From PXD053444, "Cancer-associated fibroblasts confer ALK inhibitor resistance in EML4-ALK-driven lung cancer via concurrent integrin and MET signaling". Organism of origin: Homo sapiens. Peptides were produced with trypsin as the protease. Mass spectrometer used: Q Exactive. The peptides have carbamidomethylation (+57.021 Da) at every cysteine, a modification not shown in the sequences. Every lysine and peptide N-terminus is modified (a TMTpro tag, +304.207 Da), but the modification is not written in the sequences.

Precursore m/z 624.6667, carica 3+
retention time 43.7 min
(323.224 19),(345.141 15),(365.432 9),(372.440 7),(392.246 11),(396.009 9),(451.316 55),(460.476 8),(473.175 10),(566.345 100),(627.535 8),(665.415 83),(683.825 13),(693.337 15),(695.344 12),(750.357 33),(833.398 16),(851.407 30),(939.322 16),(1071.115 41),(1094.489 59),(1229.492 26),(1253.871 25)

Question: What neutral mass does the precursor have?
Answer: 1870.978 Da, i.e. (m/z − 1.00728) × 3.

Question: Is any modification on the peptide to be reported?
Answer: The answer is no.

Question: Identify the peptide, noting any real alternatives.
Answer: SEGDGTQDIVDK (0.99)

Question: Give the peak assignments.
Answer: 345.141 -> int TQD; 392.246 -> b1; 451.316 -> y1; 566.345 -> y2; 665.415 -> y3; 693.337 -> b4; 750.357 -> b5; 833.398 -> b6-18; 851.407 -> b6; 1094.489 -> b8

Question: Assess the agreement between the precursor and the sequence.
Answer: The theoretical value, m/z 624.6663, yields a relative error of +0.7 ppm.

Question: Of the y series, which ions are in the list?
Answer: y1, y2 and y3.

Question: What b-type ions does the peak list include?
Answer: b1, b4, b5, b6 and b8.

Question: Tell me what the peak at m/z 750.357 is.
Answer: The peak at m/z 750.357 comes from b5, that is, the first 5 residues (SEGDG), charge 1+.